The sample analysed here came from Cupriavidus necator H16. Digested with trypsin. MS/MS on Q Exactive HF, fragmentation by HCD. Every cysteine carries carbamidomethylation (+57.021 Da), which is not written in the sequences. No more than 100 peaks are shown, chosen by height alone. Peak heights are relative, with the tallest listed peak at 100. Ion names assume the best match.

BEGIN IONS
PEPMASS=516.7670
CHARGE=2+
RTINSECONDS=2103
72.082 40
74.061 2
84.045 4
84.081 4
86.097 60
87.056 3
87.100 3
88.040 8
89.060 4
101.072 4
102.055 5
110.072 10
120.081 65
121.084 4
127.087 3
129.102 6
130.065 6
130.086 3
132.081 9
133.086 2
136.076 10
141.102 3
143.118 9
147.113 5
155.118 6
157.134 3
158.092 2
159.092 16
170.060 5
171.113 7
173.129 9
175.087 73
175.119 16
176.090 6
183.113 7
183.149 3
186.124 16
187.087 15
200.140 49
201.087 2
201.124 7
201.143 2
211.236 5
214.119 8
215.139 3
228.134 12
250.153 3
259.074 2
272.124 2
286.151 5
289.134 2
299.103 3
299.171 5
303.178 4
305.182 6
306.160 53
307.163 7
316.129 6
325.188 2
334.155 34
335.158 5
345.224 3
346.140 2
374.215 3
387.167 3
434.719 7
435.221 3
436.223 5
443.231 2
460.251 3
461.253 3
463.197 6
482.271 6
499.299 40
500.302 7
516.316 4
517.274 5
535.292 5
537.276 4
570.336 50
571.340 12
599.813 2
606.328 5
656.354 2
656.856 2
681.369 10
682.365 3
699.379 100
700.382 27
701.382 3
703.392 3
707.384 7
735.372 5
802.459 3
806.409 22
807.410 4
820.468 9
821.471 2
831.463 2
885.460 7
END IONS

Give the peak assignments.
175.12 [y1], 303.18 [y2], 499.30 [y4], 250.15 [y4++], 570.34 [y5], 699.38 [y6], 885.46 [y7], 443.23 [y7++], 334.16 [b2], 463.20 [b3], 158.09 [y1-NH3], 286.15 [y2-NH3], 482.27 [y4-NH3], 681.37 [y6-H2O], 434.72 [y7-NH3++], 306.16 [a2], 201.09 [EA internal], 316.13 [WE internal], 325.19 [PVQ internal], 387.17 [WEA internal], 72.08 [Imm-V], 84.05 [Imm-E-H2O], 101.07 [Imm-Q], 102.06 [Imm-E], 120.08 [Imm-F], 159.09 [Imm-W], 121.08 [Imm-F 13C], 307.16 [a2 13C], 335.16 [b2 13C], 435.22 [y7-NH3++ 13C], 500.30 [y4 13C], 571.34 [y5 13C], 700.38 [y6 13C], 701.38 [y6 13C2]

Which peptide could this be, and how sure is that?
FWEAPVQR (0.99)
Another precursor seems to contribute: NIAEAVMSAK [z=2] - 147.11 [y1], 228.13 [b2], 299.17 [b3], 305.18 [y3], 436.22 [y4], 535.29 [y5], 606.33 [y6], 735.37 [y7], 806.41 [y8]